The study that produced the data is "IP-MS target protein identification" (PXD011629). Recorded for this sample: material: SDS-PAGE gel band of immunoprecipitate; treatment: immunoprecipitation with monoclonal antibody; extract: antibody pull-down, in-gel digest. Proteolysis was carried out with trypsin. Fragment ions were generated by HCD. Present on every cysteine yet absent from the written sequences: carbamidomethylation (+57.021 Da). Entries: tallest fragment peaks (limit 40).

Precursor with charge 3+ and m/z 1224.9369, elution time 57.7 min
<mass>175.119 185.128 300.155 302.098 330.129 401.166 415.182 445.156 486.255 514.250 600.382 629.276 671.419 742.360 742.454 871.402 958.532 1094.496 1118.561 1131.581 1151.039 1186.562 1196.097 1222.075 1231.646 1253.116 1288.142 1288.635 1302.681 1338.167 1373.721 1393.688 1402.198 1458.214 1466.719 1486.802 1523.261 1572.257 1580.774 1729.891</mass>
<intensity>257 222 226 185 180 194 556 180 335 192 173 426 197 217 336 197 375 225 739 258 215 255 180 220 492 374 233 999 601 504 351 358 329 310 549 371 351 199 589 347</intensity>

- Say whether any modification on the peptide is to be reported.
  No.

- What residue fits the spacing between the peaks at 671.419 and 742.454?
  Gap of 71.035 observed, consistent with residue mass 71.037 for alanine (A).

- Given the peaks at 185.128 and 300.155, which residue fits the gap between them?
  The peaks are 115.027 apart, matching aspartate (D) with residue mass 115.027.

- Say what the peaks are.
  175.119	y1+ +R
600.382	y5+
671.419	y6+ +A
742.454	y7+ +A
958.532	y9+ +SE
1118.561	y10+ +C
1231.646	y11+ +L
1302.681	y12+ +A
1373.721	y13+ +A
1486.802	y14+ +L
1729.891	y17+ +GAD
1288.142	y25++
185.128	b2+ +LA
300.155	b3+ +D
415.182	b4+ +D
514.250	b5+ +V
629.276	b6+ +D
742.360	b7+ +L
871.402	b8+ +E
486.255	a5+
302.098	ADD internal
330.129	DDV internal
401.166	ADDV internal
445.156	DDVD internal

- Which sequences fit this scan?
  LADDVDLEQVANETHGHVGADLAALCSEAALQAIR
Est. probability: 99%

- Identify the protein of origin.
  Transitional endoplasmic reticulum ATPase (vcp, Q7ZU99, Danio rerio), residues 390 to 424 (shared; other genes: 1).

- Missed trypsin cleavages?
  No missed cleavages.